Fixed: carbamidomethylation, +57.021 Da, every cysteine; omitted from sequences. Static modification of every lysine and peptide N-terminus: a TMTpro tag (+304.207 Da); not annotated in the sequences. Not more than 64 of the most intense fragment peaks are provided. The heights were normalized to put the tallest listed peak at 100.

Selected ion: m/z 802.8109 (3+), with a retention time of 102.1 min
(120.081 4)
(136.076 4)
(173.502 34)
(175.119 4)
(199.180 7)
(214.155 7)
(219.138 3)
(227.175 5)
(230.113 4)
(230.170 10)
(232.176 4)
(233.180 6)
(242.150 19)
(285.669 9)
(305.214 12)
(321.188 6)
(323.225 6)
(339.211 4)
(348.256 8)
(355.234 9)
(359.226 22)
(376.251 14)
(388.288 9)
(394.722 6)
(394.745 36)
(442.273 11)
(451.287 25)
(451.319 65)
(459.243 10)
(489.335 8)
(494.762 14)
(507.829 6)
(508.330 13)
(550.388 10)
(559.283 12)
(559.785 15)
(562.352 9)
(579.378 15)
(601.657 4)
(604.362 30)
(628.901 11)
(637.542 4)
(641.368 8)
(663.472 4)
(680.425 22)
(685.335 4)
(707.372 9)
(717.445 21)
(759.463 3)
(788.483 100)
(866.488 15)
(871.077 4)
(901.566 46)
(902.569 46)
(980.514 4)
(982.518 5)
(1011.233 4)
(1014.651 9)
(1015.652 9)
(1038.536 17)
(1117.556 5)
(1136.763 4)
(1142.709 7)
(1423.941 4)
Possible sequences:
1. AIDLALLQLLGDGETQK (0.99)
Formula: C95[13C]14H186N22[15N]4O33; Calculated monoisotopic mass: 2405.4027 Da; Error: +3.4 ppm; Intensity explained: 58%; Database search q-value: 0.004; Observed mass: 2405.411 Da; Order not fixed by the main ion series: G11-D12, G13-E14
Assignments: {"451.319": "y1", "579.378": "y2", "680.425": "y3", "866.488": "y5", "1038.536": "y7", "376.251": "b1", "489.335": "b2", "604.362": "b3", "717.445": "b4", "788.483": "b5", "901.566": "b6", "1014.651": "b7", "1142.709": "b8", "562.352": "y2-NH3", "348.256": "a1", "199.180": "int(LL-CO)", "214.155": "int(LQ-CO)", "227.175": "int(LL)", "230.113": "int(TQ)", "242.150": "int(LQ)", "355.234": "int(LLQ)", "305.214": "cleaved tag", "902.569": "b6 iso1", "1015.652": "b7 iso1"}

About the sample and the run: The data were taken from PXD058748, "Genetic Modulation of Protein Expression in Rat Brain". This one is from Rattus norvegicus. The sample: material: whole brain. The digestion used trypsin. Which instrument and fragmentation? Orbitrap Fusion and HCD.